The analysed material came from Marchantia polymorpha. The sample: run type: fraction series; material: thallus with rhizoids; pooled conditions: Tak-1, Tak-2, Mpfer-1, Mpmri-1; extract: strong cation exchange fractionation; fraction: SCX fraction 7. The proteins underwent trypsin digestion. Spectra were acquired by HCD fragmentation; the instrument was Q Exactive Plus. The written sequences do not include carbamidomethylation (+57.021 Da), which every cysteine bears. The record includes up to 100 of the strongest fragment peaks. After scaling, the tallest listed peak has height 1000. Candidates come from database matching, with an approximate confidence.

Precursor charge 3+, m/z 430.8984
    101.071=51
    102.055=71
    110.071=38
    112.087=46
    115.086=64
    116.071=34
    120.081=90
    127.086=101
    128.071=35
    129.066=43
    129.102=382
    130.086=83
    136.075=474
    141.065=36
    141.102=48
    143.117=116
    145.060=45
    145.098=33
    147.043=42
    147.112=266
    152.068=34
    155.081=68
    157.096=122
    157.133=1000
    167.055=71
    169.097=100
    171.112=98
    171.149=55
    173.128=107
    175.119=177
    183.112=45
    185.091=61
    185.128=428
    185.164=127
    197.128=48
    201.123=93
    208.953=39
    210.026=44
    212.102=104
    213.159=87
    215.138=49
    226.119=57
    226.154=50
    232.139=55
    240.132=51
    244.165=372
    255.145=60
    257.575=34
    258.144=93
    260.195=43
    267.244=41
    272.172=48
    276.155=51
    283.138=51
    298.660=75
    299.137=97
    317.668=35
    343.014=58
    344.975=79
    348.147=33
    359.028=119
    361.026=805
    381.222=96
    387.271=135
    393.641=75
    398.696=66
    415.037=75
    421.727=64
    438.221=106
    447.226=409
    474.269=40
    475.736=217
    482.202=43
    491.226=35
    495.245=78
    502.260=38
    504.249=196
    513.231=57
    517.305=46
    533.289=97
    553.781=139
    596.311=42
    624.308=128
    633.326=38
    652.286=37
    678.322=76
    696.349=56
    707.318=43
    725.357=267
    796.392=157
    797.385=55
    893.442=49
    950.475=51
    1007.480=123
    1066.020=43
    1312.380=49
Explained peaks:
147.11	y1 +K
244.17	y2 +P
381.22	y3 +H
624.31	y5 +QD
725.36	y6 +T
796.39	y7 +A
398.70	y7²⁺
893.44	y8 +P
447.23	y8²⁺
950.48	y9 +G
475.74	y9²⁺
1007.48	y10 +G
504.25	y10²⁺
553.78	y11²⁺ +V
185.13	b2 +AL
129.10	y1-H2O
130.09	y1-NH3
226.15	y2-H2O
438.22	y8-H2O²⁺
495.25	y10-H2O²⁺
157.13	a2
127.09	int. GP-CO
141.10	int. PA-CO
155.08	int. GP
157.10	int. VG
169.10	int. PA
185.16	int. LV-CO
212.10	int. GGP
213.16	int. LV
226.12	int. GPA
283.14	int. GGPA
513.23	int. PATQD
101.07	immonium Q
110.07	immonium H
Candidate sequences:
1. ALVGGPATQDHPK, high, 99%
Elemental formula: C56H91N17O18
Precursor mass error: +0.4 ppm
Intensity explained: 54%
Bonds covered: 10 of 12
Protein match: magnesium chelatase (AXG93_2210s1010, A0A176VWT1)
Organism: Marchantia polymorpha